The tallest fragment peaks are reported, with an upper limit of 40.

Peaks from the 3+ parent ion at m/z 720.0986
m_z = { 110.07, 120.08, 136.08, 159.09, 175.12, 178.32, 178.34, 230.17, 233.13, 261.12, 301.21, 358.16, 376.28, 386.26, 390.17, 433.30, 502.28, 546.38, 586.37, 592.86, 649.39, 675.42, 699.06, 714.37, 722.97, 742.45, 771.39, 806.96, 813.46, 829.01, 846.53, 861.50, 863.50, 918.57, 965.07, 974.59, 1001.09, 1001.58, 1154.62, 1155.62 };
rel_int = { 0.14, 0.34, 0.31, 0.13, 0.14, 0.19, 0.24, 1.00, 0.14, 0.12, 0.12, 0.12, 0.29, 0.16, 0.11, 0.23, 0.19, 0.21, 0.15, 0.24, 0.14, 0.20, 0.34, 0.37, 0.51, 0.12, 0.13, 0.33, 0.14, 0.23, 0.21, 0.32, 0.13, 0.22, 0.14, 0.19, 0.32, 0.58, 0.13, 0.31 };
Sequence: [TMT6plex]-ASNPDLK[TMT6plex]LWEIGK[TMT6plex] [99%]
Mods: a TMT 6/10/11-plex tag on the N-terminus, a TMT 6/10/11-plex tag on K7 and a TMT 6/10/11-plex tag on K13 | Monoisotopic mass: 2157.2766 Da | Explained intensity: 53% | Bond coverage: 9 of 12 | Source protein: SWI/SNF-related matrix-associated actin-dependent regulator of chromatin subfamily E member 1 (SMARCE1, Q969G3) | Neutral mass: 2157.274 Da | Order not fixed by the main ion series: S2-N3, P4-D5, L6-K7
Peak assignments:
ion	m/z
y1+ +K[TMT6plex]	376.28
y2+ +G	433.30
y3+ +I	546.38
y4+ +E	675.42
y5+ +W	861.50
y6+ +L	974.59
y8++ +LK[TMT6plex]	722.97
y10++ +PD	829.01
b1+ +[TMT6plex]-A	301.21
b3+ +SN	502.28
b5+ +PD	714.37
b7++ +LK[TMT6plex]	592.86
b8++ +L	649.39
b9++ +W	742.45
b10++ +E	806.96
b11++ +I	863.50
int DLK[TMT6plex]	586.37
imm(W)	159.09
tag ion	230.17

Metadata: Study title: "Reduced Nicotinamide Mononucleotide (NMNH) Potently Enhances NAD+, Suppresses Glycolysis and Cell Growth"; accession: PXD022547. Sample source (organism): Homo sapiens. The sample: material: cultured cells. The enzyme used for digestion was trypsin. The measurements used Orbitrap Fusion Lumos as the mass spectrometer and HCD for fragmentation.